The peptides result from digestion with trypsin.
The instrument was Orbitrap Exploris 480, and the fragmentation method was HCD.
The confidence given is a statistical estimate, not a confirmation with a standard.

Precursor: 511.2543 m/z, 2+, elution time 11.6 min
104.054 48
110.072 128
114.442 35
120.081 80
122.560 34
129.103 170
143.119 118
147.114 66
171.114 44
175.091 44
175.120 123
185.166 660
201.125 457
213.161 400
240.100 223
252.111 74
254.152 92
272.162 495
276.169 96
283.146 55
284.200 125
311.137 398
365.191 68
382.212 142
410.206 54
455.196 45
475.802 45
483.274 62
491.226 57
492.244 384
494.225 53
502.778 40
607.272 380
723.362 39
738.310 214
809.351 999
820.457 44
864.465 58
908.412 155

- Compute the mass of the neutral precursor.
  Subtract 1.00728 from the m/z and multiply the result by 2: 1020.494 Da.

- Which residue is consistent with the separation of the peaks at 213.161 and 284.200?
  The gap is 71.039, which matches alanine (A), residue mass 71.037.

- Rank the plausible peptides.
  IVAMN(+0.98)SETR, confident

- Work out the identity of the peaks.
  imm(M) = 104.054, int(VA-CO) = 143.119, int(VA) = 171.114, y1 = 175.120, a2 = 185.166, b2 = 213.161, y2 = 276.169, b3 = 284.200, y4 = 492.244, y5 = 607.272, y6 = 738.310, y7 = 809.351, y8 = 908.412